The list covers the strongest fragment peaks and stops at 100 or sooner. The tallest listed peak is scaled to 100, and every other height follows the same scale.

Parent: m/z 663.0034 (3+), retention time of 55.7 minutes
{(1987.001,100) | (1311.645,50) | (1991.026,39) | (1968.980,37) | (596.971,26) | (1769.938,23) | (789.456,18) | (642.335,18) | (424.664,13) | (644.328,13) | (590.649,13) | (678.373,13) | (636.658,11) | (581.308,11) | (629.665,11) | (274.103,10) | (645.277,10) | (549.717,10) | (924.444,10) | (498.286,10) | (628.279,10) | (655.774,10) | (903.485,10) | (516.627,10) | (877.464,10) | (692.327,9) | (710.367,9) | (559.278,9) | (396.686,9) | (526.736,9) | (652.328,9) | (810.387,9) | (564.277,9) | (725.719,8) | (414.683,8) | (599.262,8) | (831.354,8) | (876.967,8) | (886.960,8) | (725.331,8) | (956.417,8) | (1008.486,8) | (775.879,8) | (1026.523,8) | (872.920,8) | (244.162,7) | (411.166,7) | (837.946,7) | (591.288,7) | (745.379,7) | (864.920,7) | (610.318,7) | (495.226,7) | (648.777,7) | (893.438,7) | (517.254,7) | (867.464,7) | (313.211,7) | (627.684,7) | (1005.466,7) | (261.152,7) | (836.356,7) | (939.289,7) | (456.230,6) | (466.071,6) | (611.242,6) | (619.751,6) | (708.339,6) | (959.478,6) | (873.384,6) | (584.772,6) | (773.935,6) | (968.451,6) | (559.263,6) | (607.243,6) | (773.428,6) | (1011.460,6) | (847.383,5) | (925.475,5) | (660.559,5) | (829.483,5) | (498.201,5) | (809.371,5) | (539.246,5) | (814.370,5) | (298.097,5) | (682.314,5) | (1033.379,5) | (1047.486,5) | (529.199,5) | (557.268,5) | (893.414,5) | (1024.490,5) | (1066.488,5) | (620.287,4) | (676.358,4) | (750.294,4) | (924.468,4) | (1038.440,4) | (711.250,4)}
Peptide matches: {"HSLVNEEM[+15.9949]KNIIDGFPK": "90%"}
Mods: oxidation on M8
Formula: C87H139N23O28S
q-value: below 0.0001
From protein: Citrate synthase (SAMN05444388_103357, A0A1M5L6G4)
Taxon: Flavobacterium johnsoniae
Stretches of unproven order: S2-V4, N5-E7, I12-F15, P16-K17
Fragment annotation:
| m/z | ion |
|---|---|
| 244.162 | y(2) |
| 396.686 | b(7)-NH3²⁺ |
| 581.308 | y(10)-NH3²⁺ |
| 676.358 | y(6) |
| 775.879 | y(13)²⁺ |
| 789.456 | y(7) |
| 809.371 | b(7) |
| 903.485 | y(8) |
| 925.475 | y(16)²⁺ |
| 956.417 | b(8) |
| 1066.488 | b(9)-H2O |
| 1311.645 | b(11) |
| 1987.001 | precursor |

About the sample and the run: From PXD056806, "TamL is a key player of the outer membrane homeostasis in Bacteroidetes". The origin of the sample is Flavobacterium johnsoniae. Experimental condition: medium: CYE medium. Digestion was done with trypsin. Data acquired on timsTOF Pro.